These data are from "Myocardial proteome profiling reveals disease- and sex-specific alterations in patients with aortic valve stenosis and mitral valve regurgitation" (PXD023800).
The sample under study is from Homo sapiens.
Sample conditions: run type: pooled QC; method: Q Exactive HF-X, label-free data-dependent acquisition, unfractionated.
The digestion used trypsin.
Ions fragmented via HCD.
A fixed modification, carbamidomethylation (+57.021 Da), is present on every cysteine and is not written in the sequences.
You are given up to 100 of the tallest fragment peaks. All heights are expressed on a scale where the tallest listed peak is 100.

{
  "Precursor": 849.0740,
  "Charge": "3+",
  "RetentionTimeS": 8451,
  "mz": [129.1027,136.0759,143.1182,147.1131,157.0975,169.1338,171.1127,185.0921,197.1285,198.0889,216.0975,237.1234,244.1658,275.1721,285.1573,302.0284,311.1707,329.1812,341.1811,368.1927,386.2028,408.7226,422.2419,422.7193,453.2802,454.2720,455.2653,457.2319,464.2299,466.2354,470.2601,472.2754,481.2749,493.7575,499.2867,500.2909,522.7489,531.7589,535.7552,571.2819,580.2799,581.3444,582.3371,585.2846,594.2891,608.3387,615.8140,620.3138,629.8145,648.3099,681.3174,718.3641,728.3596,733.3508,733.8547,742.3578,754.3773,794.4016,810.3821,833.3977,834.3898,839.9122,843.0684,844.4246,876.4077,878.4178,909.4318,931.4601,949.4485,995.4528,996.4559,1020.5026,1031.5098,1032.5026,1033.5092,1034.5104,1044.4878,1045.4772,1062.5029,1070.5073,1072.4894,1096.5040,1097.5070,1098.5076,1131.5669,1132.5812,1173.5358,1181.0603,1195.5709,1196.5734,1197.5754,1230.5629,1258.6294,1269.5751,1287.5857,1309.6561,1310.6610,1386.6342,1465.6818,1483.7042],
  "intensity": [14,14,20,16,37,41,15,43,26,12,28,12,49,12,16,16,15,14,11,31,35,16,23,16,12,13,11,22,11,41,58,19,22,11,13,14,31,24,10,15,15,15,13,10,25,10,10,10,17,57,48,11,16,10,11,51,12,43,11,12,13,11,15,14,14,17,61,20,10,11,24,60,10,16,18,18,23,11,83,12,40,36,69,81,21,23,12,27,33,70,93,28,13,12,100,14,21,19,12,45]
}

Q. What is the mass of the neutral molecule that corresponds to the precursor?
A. Evaluating 3 × (m/z − 1.00728) gives 2544.200 Da.

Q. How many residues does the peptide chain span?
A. It contains 24 residues.

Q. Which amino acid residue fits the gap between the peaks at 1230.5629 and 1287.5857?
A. The interval measures 57.0228 and matches glycine (G), residue mass 57.0215.

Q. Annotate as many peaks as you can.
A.
1287.5857	y12
1062.5029	b10
909.4318	y8
648.3099	b6
742.3578	y14++
681.3174	y6
1483.7042	y14
185.0921	b2
794.4016	y7
169.1338	internal PV-CO
466.2354	b9++
1072.4894	y9
157.0975	a2
522.7489	b10-H2O++
1230.5629	y11
216.0975	internal GGT
1181.0603	y22++
197.1285	internal PV
594.2891	y5
996.4559	b20-NH3++
531.7589	b10++
422.2419	y3
1044.4878	b10-H2O
457.2319	b9-H2O++
931.4601	b9
1386.6342	y13
1034.5104	a10
629.8145	b12++
147.1131	y1
422.7193	b8++
728.3596	b15-H2O++
580.2799	b11++
311.1707	internal PVGG
843.0684	parent-H2O+++
571.2819	b11-H2O++
844.4246	b8
136.0759	Y immonium
129.1027	y1-H2O
876.4077	b17++
1258.6294	b12
1173.5358	y10
275.1721	y2
1465.6818	y14-H2O
1269.5751	y12-H2O
198.0889	internal GGT-H2O
733.8547	y14-H2O++ 13C
810.3821	b16-NH3++
1045.4772	b10-NH3
620.3138	a6
949.4485	y18++
733.3508	y14-H2O++

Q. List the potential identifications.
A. PSPTQHPVSMPVGGTYDLSGDFQK (very high)

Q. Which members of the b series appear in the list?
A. b2, b6, b8, b9, b10, b11, b12 and b17.

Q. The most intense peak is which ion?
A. m/z 1287.5857 is due to y12, that is, the last 12 residues (GGTYDLSGDFQK), charge 1+.

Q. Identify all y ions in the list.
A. y1, y2, y3, y5, y6, y7, y8, y9, y10, y11, y12, y13, y14, y18 and y22.